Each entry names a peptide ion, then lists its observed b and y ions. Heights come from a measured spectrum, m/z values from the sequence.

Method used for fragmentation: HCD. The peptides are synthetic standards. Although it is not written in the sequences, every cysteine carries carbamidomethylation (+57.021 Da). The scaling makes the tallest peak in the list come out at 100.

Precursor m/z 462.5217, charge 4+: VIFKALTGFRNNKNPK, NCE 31
680.378   100 = y12++
545.642   65 = y14+++
244.166   36 = y2+
744.426   32 = y13++
681.388   29 = b12++
588.318   28 = y10++
583.337   27 = y15+++
644.860   24 = y11++
496.620   21 = y13+++
537.794   20 = y9++
147.113   15 = y1+
213.160   12 = b2+
745.436   11 = b13++
817.960   9 = y14++
497.293   7 = b13+++
358.208   6 = y3+
559.360   3 = b5+
509.283   3 = y8++
600.346   3 = y5+
392.548   3 = y10+++
714.389   2 = y6+
486.303   2 = y4+
430.242   1 = y11+++
1175.628   1 = y10+
358.865   1 = y9+++

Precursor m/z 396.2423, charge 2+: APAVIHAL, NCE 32
340.198   100 = y3+
360.724   75 = y7++
623.388   66 = y6+
169.097   60 = b2+
295.176   33 = b6++
552.350   29 = y5+
453.282   28 = y4+
203.139   19 = y2+
132.102   13 = y1+
589.346   11 = b6+
240.134   10 = b3+
720.440   8 = y7+
339.203   5 = b4+
452.287   3 = b5+
330.695   1 = b7++

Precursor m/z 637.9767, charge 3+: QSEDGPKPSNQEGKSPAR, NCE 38
1170.586   100 = y11+
615.357   99 = y6+
430.241   71 = y4+
744.400   52 = y7+
343.209   41 = y3+
585.797   34 = y11++
175.119   27 = y1+
726.881   21 = y14++
558.336   18 = y5+
784.395   16 = y15++
1073.533   16 = y10+
848.916   11 = y16++
308.182   9 = y6++
649.844   9 = y12++
1040.464   9 = b10+

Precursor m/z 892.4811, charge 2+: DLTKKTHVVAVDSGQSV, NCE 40
229.118   100 = b2+
205.118   71 = y2+
923.531   60 = b8+
462.269   57 = b8++
547.322   50 = b10++
118.086   49 = y1+
511.803   43 = b9++
330.166   35 = b3+
1022.599   34 = b9+
824.462   34 = b7+
1093.636   31 = b10+
687.404   29 = b6+
586.356   29 = b5+
1192.705   17 = b11+
654.370   14 = b12++
596.856   13 = b11++

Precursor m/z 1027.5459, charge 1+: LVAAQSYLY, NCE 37
213.160   100 = b2+
284.197   92 = b3+
355.234   18 = b4+
295.165   9 = y2+
182.081   3 = y1+
570.325   2 = b6+
483.293   2 = b5+
545.261   1 = y4+
733.388   1 = b7+

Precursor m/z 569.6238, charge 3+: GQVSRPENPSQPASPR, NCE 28
527.294   100 = y5+
761.392   51 = y14++
711.858   30 = y13++
186.087   30 = b2+
264.150   28 = y5++
528.289   25 = b5+
868.427   25 = b8+
655.352   22 = y6+
590.789   12 = b11++
420.222   11 = y8++
483.244   10 = b9++
526.760   10 = b10++
285.156   8 = b3+
1180.571   7 = b11+
742.384   6 = y7+
839.437   6 = y8+
264.648   5 = b5++
434.717   5 = b8++
1052.512   5 = b10+
754.384   4 = b7+
430.241   3 = y4+
668.342   3 = y12++
590.291   3 = y11++
272.172   2 = y2+
175.119   2 = y1+